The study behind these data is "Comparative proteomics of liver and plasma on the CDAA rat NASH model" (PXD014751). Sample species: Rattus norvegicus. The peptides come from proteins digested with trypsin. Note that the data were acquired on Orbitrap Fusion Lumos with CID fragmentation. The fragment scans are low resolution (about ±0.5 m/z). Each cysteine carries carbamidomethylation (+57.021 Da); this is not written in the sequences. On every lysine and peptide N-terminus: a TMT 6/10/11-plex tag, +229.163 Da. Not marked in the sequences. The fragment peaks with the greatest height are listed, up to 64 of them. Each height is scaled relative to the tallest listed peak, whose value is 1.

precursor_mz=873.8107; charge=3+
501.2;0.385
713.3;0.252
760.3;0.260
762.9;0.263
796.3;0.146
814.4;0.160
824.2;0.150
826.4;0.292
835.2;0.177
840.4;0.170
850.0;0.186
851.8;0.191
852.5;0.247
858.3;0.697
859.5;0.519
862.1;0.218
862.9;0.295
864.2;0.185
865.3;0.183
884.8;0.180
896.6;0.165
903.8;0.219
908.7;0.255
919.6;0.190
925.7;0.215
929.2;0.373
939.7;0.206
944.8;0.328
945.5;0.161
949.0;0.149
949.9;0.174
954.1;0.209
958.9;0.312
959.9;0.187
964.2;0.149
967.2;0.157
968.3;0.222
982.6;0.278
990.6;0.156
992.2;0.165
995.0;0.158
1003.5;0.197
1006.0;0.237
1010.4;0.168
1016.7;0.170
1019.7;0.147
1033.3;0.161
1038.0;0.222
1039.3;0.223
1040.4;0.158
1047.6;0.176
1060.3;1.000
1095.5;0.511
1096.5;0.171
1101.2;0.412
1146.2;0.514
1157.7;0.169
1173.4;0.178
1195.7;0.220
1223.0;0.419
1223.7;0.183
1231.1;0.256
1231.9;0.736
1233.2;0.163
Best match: VGDLVIVVTGWRPGSGYTNIMR, 0.99
Calculated monoisotopic mass: 2618.4206 Da
Matched intensity: 31%
Bonds covered: 10 of 21
Protein match: Pyruvate kinase PKLR (Pklr, P12928)
Species: Rattus norvegicus
Neutral mass: 2618.410 Da
Order not shown by the fragments: G2-D3, V8-R12, P13-N19
Annotated peaks: {"b3": 501.2, "b5": 713.3, "b12++": 762.9, "b6": 826.4, "b7": 925.7, "y17++": 954.1, "y18++": 1003.5, "y19++": 1060.3, "y10": 1095.5, "y10 M+1": 1096.5, "b19++": 1101.2, "y21++": 1146.2, "b20++": 1157.7, "b21++": 1223.0}